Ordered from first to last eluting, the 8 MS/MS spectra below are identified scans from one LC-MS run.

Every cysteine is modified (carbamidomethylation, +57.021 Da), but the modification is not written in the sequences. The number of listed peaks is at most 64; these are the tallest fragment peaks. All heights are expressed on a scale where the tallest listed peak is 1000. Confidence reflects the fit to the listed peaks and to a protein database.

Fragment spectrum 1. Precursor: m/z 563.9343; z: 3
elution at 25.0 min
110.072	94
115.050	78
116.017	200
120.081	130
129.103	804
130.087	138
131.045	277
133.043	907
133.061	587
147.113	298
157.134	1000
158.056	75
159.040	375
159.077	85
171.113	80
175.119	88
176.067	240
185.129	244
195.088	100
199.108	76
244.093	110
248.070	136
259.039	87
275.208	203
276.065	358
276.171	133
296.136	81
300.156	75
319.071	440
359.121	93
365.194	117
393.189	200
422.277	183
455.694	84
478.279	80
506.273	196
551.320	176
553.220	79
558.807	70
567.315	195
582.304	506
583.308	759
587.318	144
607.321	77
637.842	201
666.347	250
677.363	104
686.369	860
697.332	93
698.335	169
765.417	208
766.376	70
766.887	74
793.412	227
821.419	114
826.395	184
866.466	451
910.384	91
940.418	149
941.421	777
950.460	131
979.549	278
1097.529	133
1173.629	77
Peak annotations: 147.113 [y(1) +K]; 275.208 [y(2) +K]; 422.277 [y(3) +F]; 551.320 [y(4) +E]; 666.347 [y(5) +D]; 765.417 [y(6) +V]; 866.466 [y(7) +T]; 979.549 [y(8) +L]; 558.807 [y(9)^2 +H]; 1173.629 [y(10) +G]; 587.318 [y(10)^2]; 637.842 [y(11)^2 +T]; 686.369 [y(12)^2 +P]; 159.040 [b(1) +[Carbamyl]-D]; 319.071 [b(2) +C]; 129.103 [y(1)-H2O]; 130.087 [y(1)-NH3]; 677.363 [y(12)-H2O^2]; 131.045 [a(1)]; 296.136 [TGH internal]; 393.189 [PTGH internal]; 506.273 [PTGHL internal]; 607.321 [PTGHLT internal]; 110.072 [Imm-H]; 120.081 [Imm-F]; 133.043 [Imm-C(cam)]
Sequences that fit: {"[Carbamyl]-DCPTGHLTVDEFKK": 0.99}

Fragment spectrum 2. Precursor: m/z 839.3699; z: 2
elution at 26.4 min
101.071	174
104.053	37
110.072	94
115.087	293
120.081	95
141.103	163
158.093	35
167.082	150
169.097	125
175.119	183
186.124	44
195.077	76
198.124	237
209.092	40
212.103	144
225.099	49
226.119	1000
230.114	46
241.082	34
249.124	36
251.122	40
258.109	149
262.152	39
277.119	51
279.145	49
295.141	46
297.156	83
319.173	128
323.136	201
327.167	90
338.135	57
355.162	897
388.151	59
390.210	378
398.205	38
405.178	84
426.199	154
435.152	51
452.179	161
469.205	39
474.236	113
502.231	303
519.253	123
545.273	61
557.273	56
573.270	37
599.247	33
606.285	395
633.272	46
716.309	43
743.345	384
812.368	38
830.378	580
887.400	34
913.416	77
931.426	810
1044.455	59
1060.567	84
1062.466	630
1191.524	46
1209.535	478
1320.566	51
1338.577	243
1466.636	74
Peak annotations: 175.119 [y(1) +R]; 262.152 [y(2) +S]; 319.173 [y(3) +G]; 390.210 [y(4) +A]; 519.253 [y(5) +E]; 606.285 [y(6) +S]; 743.345 [y(7) +H]; 830.378 [y(8) +S]; 931.426 [y(9) +T]; 1062.466 [y(10) +M]; 1209.535 [y(11) +F]; 1338.577 [y(12) +E]; 1466.636 [y(13) +Q]; 212.103 [b(2) +[Carbamyl]-AP]; 469.205 [b(4) +QE]; 158.093 [y(1)-NH3]; 502.231 [y(5)-NH3]; 812.368 [y(8)-H2O]; 913.416 [y(9)-H2O]; 1044.455 [y(10)-H2O]; 1191.524 [y(11)-H2O]; 1320.566 [y(12)-H2O]; 323.136 [b(3)-NH3]; 452.179 [b(4)-NH3]; 599.247 [b(5)-NH3]; 198.124 [PQ-CO internal]; 225.099 [SH internal]; 226.119 [PQ internal]; 230.114 [QE-CO internal]; 249.124 [EF-CO internal]; 258.109 [QE internal]; 277.119 [EF internal]; 355.162 [PQE internal]; 405.178 [QEF internal]; 633.272 [PQEFM internal]; 101.071 [Imm-Q]; 104.053 [Imm-M]; 110.072 [Imm-H]; 120.081 [Imm-F]
Sequences that fit: {"[Carbamyl]-APQEFMTSHSEAGSR": 0.99}

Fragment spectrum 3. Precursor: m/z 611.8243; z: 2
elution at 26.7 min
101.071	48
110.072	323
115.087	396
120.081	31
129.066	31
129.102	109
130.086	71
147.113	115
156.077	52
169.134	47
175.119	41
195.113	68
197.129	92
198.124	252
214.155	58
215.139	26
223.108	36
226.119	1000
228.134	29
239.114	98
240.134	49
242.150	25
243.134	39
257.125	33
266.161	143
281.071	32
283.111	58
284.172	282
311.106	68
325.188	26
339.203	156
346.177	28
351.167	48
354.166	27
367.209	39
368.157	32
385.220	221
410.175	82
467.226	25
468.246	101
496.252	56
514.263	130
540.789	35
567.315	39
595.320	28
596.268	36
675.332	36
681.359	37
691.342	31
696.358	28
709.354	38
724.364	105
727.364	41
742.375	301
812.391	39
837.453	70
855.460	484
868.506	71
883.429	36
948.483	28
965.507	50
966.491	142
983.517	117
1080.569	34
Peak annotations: 147.113 [y(1) +K]; 284.172 [y(2) +H]; 385.220 [y(3) +T]; 514.263 [y(4) +E]; 742.375 [y(6) +EV]; 855.460 [y(7) +I]; 983.517 [y(8) +Q]; 1080.569 [y(9) +P]; 540.789 [y(9)^2]; 240.134 [b(2) +[Carbamyl]-VP]; 129.102 [y(1)-H2O]; 130.086 [y(1)-NH3]; 266.161 [y(2)-H2O]; 367.209 [y(3)-H2O]; 496.252 [y(4)-H2O]; 595.320 [y(5)-H2O]; 724.364 [y(6)-H2O]; 837.453 [y(7)-H2O]; 965.507 [y(8)-H2O]; 966.491 [y(8)-NH3]; 351.167 [b(3)-NH3]; 115.087 [a(1)]; 198.124 [PQ-CO internal]; 214.155 [QI-CO internal]; 215.139 [IE-CO internal]; 226.119 [PQ internal]; 239.114 [TH internal]; 242.150 [QI internal]; 243.134 [IE internal]; 339.203 [PQI internal]; 368.157 [ETH internal]; 467.226 [VETH internal]; 468.246 [PQIE internal]; 567.315 [PQIEV internal]; 696.358 [PQIEVE internal]; 101.071 [Imm-Q]; 110.072 [Imm-H]
Sequences that fit: {"[Carbamyl]-VPQIEVETHK": 0.99}

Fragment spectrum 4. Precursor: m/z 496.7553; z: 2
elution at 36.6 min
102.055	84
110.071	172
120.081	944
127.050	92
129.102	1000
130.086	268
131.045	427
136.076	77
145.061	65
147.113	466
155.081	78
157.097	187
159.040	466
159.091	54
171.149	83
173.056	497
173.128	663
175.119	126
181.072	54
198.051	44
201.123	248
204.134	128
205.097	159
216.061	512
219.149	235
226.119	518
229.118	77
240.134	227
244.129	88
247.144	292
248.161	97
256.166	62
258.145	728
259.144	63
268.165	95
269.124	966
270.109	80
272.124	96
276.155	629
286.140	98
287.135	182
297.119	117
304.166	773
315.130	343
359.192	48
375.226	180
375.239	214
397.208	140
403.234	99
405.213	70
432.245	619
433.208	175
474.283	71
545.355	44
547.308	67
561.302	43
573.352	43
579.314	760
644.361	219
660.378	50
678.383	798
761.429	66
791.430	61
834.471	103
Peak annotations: 147.113 [y(1) +K]; 276.155 [y(2) +E]; 375.226 [y(3) +V]; 432.245 [y(4) +G]; 579.314 [y(5) +F]; 678.383 [y(6) +V]; 834.471 [y(8) +GV]; 159.040 [b(1) +[Carbamyl]-D]; 216.061 [b(2) +G]; 315.130 [b(3) +V]; 129.102 [y(1)-H2O]; 130.086 [y(1)-NH3]; 258.145 [y(2)-H2O]; 561.302 [y(5)-H2O]; 660.378 [y(6)-H2O]; 198.051 [b(2)-H2O]; 297.119 [b(3)-H2O]; 131.045 [a(1)]; 287.135 [a(3)]; 157.097 [GV internal]; 201.123 [VE-CO internal]; 205.097 [FG internal]; 219.149 [VF-CO internal]; 229.118 [VE internal]; 247.144 [VF internal]; 256.166 [GVV internal]; 286.140 [GVE internal]; 304.166 [VFG internal]; 403.234 [GVVF internal]; 433.208 [FGVE internal]; 102.055 [Imm-E]; 120.081 [Imm-F]
Sequences that fit: {"[Carbamyl]-DGVVFGVEK": 0.99}

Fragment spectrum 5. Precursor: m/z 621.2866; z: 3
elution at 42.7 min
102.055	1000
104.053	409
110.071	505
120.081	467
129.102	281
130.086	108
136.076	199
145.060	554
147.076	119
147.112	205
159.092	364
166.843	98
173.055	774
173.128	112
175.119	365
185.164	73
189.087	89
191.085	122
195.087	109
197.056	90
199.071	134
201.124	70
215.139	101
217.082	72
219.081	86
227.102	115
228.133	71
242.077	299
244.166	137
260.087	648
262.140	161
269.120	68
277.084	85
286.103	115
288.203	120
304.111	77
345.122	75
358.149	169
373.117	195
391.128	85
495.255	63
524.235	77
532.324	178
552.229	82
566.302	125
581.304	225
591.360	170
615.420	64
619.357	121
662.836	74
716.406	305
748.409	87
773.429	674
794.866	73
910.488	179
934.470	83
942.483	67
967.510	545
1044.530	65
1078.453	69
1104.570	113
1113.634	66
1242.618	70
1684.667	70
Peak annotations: 175.119 [y(1) +R]; 288.203 [y(2) +L]; 532.324 [y(4) +PF]; 619.357 [y(5) +S]; 716.406 [y(6) +P]; 773.429 [y(7) +G]; 910.488 [y(8) +H]; 967.510 [y(9) +G]; 1104.570 [y(10) +H]; 662.836 [y(12)^2 +GY]; 173.055 [b(1) +[Carbamyl]-E]; 260.087 [b(2) +S]; 391.128 [b(3) +M]; 242.077 [b(2)-H2O]; 373.117 [b(3)-H2O]; 145.060 [a(1)]; 191.085 [SM-CO internal]; 195.087 [HG internal]; 219.081 [SM internal]; 358.149 [GYH internal]; 102.055 [Imm-E]; 104.053 [Imm-M]; 110.071 [Imm-H]; 120.081 [Imm-F]; 136.076 [Imm-Y]
Sequences that fit: {"[Carbamyl]-ESMFGYHGHGPSPFLR": 0.99}

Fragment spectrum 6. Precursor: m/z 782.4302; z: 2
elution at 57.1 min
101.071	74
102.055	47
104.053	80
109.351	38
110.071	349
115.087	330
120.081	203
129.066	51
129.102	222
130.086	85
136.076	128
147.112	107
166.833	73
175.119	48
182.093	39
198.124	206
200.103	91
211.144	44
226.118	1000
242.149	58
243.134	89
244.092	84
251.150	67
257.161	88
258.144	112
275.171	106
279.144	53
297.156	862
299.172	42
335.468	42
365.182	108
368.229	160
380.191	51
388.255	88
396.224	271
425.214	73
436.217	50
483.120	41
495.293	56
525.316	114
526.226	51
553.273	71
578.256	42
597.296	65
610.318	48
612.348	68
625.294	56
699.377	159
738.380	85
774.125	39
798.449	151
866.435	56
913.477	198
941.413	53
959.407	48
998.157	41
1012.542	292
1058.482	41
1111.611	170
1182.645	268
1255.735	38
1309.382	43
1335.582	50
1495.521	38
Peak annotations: 147.112 [y(1) +K]; 275.171 [y(2) +Q]; 388.255 [y(3) +L]; 525.316 [y(4) +H]; 612.348 [y(5) +S]; 699.377 [y(6) +S]; 798.449 [y(7) +V]; 913.477 [y(8) +D]; 1012.542 [y(9) +V]; 1111.611 [y(10) +V]; 1182.645 [y(11) +A]; 130.086 [y(1)-NH3]; 257.161 [y(2)-H2O]; 258.144 [y(2)-NH3]; 365.182 [b(3)-NH3]; 436.217 [b(4)-NH3]; 129.102 [a(1)]; 297.156 [PQA internal]; 299.172 [QAV internal]; 396.224 [PQAV internal]; 425.214 [SSHL internal]; 495.293 [PQAVV internal]; 610.318 [PQAVVD internal]; 101.071 [Imm-Q]; 110.071 [Imm-H]
Sequences that fit: {"[Carbamyl]-IPQAVVDVSSHLQK": 0.99}

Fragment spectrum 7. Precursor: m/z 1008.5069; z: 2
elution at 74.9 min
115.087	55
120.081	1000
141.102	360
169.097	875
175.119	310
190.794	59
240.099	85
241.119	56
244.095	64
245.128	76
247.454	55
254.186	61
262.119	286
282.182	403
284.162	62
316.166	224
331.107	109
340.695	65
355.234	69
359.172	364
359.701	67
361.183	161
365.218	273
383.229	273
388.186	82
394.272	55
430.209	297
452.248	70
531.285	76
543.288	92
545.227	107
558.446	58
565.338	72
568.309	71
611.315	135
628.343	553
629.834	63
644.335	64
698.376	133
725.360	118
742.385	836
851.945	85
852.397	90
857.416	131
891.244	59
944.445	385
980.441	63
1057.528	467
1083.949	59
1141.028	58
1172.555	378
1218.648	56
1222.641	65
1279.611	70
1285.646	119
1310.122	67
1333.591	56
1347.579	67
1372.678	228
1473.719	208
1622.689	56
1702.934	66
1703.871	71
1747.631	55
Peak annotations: 175.119 [y(1) +R]; 361.183 [y(3) +GE]; 531.285 [y(5) +GL]; 628.343 [y(6) +P]; 742.385 [y(7) +N]; 857.416 [y(8) +D]; 944.445 [y(9) +S]; 1057.528 [y(10) +L]; 1172.555 [y(11) +D]; 1285.646 [y(12) +L]; 1372.678 [y(13) +S]; 1473.719 [y(14) +T]; 262.119 [b(2) +[Carbamyl]-AF]; 359.172 [b(3) +P]; 430.209 [b(4) +A]; 543.288 [b(5) +L]; 644.335 [b(6) +T]; 611.315 [y(6)-NH3]; 725.360 [y(7)-NH3]; 141.102 [PA-CO internal]; 169.097 [PA internal]; 245.128 [FP internal]; 282.182 [PAL internal]; 316.166 [FPA internal]; 383.229 [PALT internal]; 120.081 [Imm-F]
Sequences that fit: {"[Carbamyl]-AFPALTSLDLSDNPGLGER": 0.99}

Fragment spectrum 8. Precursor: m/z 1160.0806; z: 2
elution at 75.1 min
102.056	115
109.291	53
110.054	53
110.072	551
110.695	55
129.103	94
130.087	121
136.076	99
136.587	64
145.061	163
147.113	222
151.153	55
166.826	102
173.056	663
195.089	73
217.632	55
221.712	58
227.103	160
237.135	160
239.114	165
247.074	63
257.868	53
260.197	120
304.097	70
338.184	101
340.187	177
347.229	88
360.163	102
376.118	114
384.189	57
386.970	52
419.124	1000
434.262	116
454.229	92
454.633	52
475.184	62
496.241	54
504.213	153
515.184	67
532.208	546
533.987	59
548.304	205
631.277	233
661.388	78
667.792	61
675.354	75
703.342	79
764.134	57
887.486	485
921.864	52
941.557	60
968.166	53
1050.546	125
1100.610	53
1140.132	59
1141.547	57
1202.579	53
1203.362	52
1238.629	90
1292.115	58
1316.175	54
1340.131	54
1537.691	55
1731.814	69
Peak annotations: 147.113 [y(1) +K]; 260.197 [y(2) +I]; 347.229 [y(3) +S]; 434.262 [y(4) +S]; 548.304 [y(5) +N]; 661.388 [y(6) +L]; 887.486 [y(8) +PE]; 1050.546 [y(9) +Y]; 1238.629 [y(11) +ST]; 173.056 [b(1) +[Carbamyl]-E]; 304.097 [b(2) +M]; 419.124 [b(3) +D]; 532.208 [b(4) +I]; 631.277 [b(5) +V]; 129.103 [y(1)-H2O]; 130.087 [y(1)-NH3]; 145.061 [a(1)]; 504.213 [a(4)]; 227.103 [PE internal]; 237.135 [VH internal]; 239.114 [HT internal]; 247.074 [MD internal]; 338.184 [VHT internal]; 340.187 [PEL internal]; 360.163 [MDI internal]; 454.229 [PELN internal]; 102.056 [Imm-E]; 110.072 [Imm-H]; 136.076 [Imm-Y]
Sequences that fit: {"[Carbamyl]-EMDIVVHTLSTYPELNSSIK": 0.99}

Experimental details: Sample source (organism): Homo sapiens. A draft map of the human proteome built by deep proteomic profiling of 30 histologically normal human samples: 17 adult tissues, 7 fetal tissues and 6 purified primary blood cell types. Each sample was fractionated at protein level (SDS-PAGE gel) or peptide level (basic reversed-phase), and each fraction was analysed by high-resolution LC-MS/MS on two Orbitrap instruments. Sample details: clinical group: histologically normal; time: adult; material: monocytes; extract: basic reversed-phase peptide fractionation; method: basic reversed-phase fractionation, LTQ Orbitrap Velos; fraction: 19. The digestion used trypsin. The method of fragmentation was HCD.